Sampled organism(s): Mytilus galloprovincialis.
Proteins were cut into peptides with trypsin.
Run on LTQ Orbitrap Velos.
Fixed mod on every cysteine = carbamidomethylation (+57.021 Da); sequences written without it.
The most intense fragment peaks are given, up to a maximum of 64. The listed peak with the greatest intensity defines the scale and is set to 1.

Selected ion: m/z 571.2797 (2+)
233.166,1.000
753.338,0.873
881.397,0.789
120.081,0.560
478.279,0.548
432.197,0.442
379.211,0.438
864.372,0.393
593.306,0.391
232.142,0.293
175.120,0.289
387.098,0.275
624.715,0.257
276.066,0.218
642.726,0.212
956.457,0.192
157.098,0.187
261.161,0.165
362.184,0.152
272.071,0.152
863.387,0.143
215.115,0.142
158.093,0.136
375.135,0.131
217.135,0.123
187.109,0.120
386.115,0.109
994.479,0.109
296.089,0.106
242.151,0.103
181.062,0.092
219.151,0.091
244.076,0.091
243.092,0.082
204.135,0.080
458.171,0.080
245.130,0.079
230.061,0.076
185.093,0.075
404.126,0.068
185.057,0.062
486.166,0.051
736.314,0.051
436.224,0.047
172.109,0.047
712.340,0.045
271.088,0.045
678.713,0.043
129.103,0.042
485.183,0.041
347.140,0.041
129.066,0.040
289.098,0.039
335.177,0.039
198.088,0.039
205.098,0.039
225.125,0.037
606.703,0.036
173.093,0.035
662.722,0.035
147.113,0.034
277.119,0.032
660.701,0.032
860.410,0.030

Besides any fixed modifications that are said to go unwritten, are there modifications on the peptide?
No, none.

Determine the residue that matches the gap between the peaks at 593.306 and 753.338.
That is a gap of 160.032, so it matches cysteine (C) with carbamidomethylation (residue mass 160.031).

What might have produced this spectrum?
{"FLQCDVFGR": 0.99}

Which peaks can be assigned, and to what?
Imm-F = 120.08, y1-17 = 158.09, y1 = 175.12, int(FG) = 205.10, y2-17 = 215.12, y2 = 232.14, a2 = 233.17, int(LQ) = 242.15, b2 = 261.16, int(CD) = 276.07, int(QC) = 289.10, y3-17 = 362.18, int(CDV) = 375.14, y3 = 379.21, int(QCD) = 404.13, y7-18^2 = 432.20, y4 = 478.28, y5 = 593.31, y6-17 = 736.31, y6 = 753.34, y7-18 = 863.39, y7-17 = 864.37, y7 = 881.40, y8 = 994.48

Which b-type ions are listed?
b2.

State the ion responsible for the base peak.
The peak at m/z 233.166 belongs to a2, i.e. the first 2 residues (FL), charge 1+, minus CO.